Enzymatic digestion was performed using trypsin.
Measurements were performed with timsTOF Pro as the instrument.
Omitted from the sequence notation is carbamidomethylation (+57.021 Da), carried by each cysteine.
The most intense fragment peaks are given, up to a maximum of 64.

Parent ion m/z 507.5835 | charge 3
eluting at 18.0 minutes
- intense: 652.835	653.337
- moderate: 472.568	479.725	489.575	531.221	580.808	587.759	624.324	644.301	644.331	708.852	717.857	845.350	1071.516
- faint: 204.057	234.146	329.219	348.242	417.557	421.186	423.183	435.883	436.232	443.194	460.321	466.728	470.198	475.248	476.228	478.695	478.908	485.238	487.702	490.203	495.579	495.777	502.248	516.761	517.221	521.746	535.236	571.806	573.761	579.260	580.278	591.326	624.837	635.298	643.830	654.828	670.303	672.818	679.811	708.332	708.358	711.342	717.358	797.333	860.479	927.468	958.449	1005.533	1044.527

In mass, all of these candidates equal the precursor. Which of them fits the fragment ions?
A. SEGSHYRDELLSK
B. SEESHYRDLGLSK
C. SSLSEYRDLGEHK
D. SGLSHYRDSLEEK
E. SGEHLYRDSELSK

Option: A; peptide: SEGSHYRDELLSK. The b and y ions that match come to 10 for A, 5 for B, 1 for C, 1 for D and 7 for E.

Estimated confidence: very high
Peak annotations: 234.146 y2, 329.219 y3-H2O, 460.321 y4, 531.221 b9^2+, 571.806 y9-H2O^2+, 580.808 y9^2+, 587.759 b10^2+, 624.324 y10^2+, 635.298 b11-H2O^2+, 643.830 y11-H2O^2+, 644.301 b11^2+, 644.331 y11-NH3^2+, 652.835 y11^2+, 653.337 y11^2+ 13C, 708.358 y12-H2O^2+, 708.852 y12-NH3^2+, 717.358 y12^2+, 860.479 y7, 1005.533 y8-H2O